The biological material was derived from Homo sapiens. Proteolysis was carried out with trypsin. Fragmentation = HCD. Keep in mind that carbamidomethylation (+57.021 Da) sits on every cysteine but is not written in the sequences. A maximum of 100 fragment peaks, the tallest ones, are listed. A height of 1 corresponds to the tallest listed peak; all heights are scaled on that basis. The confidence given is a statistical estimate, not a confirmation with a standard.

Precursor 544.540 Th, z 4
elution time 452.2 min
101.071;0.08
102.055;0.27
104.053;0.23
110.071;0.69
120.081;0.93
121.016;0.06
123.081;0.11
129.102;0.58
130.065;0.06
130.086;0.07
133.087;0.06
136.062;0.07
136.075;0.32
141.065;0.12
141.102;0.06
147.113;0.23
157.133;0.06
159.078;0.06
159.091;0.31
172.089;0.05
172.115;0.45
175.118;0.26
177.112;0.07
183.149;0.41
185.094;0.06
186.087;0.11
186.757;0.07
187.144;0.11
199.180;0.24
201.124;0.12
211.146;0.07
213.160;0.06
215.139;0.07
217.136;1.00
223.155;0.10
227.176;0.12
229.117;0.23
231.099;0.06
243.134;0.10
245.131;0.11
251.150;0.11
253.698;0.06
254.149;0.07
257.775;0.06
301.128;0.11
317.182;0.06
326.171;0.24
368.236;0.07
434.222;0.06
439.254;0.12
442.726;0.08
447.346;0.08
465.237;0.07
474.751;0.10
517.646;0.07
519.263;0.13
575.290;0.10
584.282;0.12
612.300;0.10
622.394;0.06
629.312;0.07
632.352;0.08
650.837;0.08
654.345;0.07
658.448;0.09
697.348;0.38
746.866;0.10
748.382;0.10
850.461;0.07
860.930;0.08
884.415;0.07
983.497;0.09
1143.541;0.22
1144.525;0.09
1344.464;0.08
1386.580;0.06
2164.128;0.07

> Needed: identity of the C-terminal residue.
It is arginine (R).

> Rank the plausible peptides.
  MIPLDLVHLCVHDLSAWR [90%]

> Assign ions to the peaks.
104.053 is M immonium, 110.071 is H immonium, 159.091 is W immonium, 175.118 is y1, 217.136 is a2, 245.131 is b2, 326.171 is internal PLD, 439.254 is internal IPLD, 442.726 is y7++, 465.237 is y11+++, 519.263 is y4, 632.352 is y5, 697.348 is y11++, 746.866 is y12++, 860.930 is y14++, 983.497 is y8, 1143.541 is y9

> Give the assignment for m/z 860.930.
Ion: y14++. m/z: 860.930. Corresponds to the last 14 residues (DLVHLCVHDLSAWR), charge 2+.